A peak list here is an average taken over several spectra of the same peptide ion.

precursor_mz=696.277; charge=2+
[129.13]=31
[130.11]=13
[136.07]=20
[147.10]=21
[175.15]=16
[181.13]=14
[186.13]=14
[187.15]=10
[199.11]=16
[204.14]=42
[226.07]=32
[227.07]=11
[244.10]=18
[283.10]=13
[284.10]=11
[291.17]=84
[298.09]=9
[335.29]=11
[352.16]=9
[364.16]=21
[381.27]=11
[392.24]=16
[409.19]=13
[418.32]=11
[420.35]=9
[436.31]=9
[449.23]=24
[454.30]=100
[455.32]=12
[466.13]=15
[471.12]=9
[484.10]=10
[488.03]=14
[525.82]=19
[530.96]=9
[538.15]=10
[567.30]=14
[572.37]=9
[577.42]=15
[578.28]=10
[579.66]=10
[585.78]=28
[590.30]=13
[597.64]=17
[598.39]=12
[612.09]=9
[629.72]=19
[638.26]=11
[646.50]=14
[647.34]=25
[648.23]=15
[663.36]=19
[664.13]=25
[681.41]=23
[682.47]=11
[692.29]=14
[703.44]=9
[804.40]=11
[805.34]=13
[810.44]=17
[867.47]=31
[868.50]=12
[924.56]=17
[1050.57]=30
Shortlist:
1) ENGS[+79.9663]GGENIYSGK (0.99)
Chemical formula: C53H83N16O26P
Bond coverage: 10 of 12
Ions assigned:
y1 147.10
y2 204.14
y3 291.17
y4 454.30
y5 567.30
y6 681.41
y7 810.44
y8 867.47
y9 924.56
b2 244.10
y1-H2O 129.13
y2-H2O 186.13
y6-H2O 663.36
y11-H3PO4 1050.57
b2-H2O 226.07
b3-H2O 283.10
parent-H3PO4 2+ 647.34
imm. Y 136.07
y4 M+1 455.32
y6 M+1 682.47
y8 M+1 868.50

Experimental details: The material is from Zea mays. The data were collected using HCD fragmentation. Fragment tolerance: 0.5 m/z.